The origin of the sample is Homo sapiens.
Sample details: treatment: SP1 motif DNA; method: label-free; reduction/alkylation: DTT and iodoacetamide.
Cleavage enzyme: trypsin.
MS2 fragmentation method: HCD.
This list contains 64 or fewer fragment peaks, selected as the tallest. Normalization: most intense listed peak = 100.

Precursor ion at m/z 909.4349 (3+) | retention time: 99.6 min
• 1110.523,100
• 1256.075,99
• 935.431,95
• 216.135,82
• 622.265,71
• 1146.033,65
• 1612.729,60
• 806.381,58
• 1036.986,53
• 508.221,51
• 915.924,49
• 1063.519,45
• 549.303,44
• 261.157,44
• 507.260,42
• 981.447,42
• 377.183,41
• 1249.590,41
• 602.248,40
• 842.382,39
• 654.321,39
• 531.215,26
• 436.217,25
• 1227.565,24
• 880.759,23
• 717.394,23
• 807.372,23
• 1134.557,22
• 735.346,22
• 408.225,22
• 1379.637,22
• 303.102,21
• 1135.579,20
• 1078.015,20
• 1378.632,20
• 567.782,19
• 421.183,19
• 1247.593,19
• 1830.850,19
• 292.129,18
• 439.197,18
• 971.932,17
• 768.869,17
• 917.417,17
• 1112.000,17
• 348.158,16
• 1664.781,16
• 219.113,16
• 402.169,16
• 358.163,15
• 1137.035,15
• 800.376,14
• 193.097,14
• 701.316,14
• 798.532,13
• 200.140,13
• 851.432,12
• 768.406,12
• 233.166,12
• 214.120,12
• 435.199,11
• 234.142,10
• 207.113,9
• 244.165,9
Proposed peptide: SKGYAFIEFASFEDAKEALNSC[Carbamidomethyl]NK - very strong, 99%
PTMs: carbamidomethylation on C22; Calculated mass: 2725.2694 Da; Mass error: +4.9 ppm; Matched intensity: 71%; Species: Homo sapiens
Peak labels: 200.140 [internal-AK], 216.135 [b2], 219.113 [internal-AF], 261.157 [y2], 292.129 [internal-GYA], 348.158 [internal-EFA], 408.225 [a4], 421.183 [y3], 436.217 [b4], 439.197 [internal-GYAF], 507.260 [b5], 508.221 [y4], 567.782 [y10++], 622.265 [y5], 654.321 [b6], 735.346 [y6], 806.381 [y7], 842.382 [y15++], 915.924 [y16++], 917.417 [y8-H2O], 935.431 [y8], 971.932 [y17-NH3++], 1036.986 [y18++], 1063.519 [y9], 1110.523 [y19++], 1134.557 [y10], 1137.035 [y20-H2O++], 1146.033 [y20++], 1227.565 [y21++], 1249.590 [y11], 1256.075 [y22++], 1378.632 [y12], 1379.637 [y12 isotope], 1612.729 [y14], 1830.850 [y16]